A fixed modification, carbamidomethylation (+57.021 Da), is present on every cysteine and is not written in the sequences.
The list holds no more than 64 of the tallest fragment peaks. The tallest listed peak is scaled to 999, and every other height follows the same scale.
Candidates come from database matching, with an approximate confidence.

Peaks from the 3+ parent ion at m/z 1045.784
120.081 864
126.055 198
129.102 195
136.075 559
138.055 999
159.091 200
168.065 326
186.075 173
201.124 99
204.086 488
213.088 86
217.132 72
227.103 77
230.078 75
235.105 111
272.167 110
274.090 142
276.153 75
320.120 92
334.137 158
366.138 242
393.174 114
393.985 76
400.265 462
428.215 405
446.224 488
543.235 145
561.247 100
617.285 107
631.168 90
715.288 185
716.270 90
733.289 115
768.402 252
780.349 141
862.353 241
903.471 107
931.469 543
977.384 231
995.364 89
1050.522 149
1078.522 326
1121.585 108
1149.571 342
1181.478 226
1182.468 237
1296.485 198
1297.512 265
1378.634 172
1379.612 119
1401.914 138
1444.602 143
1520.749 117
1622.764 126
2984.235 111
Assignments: no ion series assigned
First choice: no reliable match

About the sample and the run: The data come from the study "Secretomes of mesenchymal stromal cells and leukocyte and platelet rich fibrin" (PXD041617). Species of origin: Homo sapiens. The sample: material: L-PRF conditioned medium; extract: conditioned medium, 3 kDa ultrafiltration. The proteins had been digested by trypsin. Acquired on LTQ Orbitrap Elite with HCD.